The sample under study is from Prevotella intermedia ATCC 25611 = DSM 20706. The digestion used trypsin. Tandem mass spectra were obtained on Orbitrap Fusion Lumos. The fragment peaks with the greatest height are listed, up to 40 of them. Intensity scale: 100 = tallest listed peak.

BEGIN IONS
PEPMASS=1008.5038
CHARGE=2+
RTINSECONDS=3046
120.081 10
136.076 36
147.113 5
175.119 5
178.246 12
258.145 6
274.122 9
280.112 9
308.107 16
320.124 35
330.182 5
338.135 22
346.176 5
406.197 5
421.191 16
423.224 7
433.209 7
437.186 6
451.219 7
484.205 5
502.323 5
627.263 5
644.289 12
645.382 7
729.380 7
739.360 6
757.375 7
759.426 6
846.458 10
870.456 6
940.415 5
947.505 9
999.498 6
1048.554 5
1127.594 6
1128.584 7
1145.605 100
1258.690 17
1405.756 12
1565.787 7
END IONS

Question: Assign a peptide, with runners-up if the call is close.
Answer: SSYLC[+57.0215]FLPTTSNE[+14.0157]LLEK
Probability: 0.90

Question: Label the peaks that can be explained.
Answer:
147.11,y1
502.32,y4
645.38,y5
759.43,y6
846.46,y7
947.51,y8
1048.55,y9
1145.61,y10
1258.69,y11
1405.76,y12
1565.79,y13
338.14,b3
451.22,b4
258.15,y2-H2O
1127.59,y10-H2O
1128.58,y10-NH3
320.12,b3-H2O
433.21,b4-H2O
423.22,a4
999.50,precursor-H2O++
274.12,LC[+57.0215] internal
280.11,C[+57.0215]F-CO internal
308.11,C[+57.0215]F internal
421.19,LC[+57.0215]F internal
437.19,YLC[+57.0215] internal
644.29,PTTSNE[+14.0157] internal
120.08,immonium F
136.08,immonium Y

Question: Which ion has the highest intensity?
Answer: It is y10 at m/z 1145.605: the last 10 residues (PTTSNELLEK), charge 1+.